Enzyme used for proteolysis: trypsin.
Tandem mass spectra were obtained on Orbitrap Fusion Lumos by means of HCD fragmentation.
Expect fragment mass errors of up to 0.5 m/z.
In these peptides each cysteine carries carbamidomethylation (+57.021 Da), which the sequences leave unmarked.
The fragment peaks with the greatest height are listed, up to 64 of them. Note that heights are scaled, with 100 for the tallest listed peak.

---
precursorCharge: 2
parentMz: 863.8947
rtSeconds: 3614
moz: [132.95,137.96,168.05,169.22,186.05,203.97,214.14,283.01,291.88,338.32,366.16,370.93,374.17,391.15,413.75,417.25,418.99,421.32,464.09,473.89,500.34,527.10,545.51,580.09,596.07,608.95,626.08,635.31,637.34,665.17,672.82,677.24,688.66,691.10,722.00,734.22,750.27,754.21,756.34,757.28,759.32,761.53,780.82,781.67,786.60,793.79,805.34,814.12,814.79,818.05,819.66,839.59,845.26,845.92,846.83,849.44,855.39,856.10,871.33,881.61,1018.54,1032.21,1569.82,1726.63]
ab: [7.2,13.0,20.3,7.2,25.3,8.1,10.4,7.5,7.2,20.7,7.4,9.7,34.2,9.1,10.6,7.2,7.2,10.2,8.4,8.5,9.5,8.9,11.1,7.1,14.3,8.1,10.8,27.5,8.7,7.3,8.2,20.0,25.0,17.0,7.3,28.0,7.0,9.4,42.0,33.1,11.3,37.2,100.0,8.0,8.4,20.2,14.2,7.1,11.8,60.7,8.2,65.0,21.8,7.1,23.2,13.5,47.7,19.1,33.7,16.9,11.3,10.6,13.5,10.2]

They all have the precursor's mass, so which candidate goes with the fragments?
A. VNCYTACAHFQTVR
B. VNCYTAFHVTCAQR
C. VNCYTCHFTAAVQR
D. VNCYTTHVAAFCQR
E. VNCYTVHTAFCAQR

The answer is B. The b and y ions that match come to 8 for A, 12 for B, 7 for C, 7 for D and 7 for E.

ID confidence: 0.99
Assigned peaks: 374.17: y_3 or b_3; 871.33: y_7; 734.22: y_6; 635.31: y_5; 186.05: a_2; 677.24: y_11++ or b_11++; 691.10: b_6-H2O; 596.07: y_10++; 805.34: y_13-H2O++; 814.79: y_13++; 1018.54: y_8; 545.51: y_9++; 214.14: b_2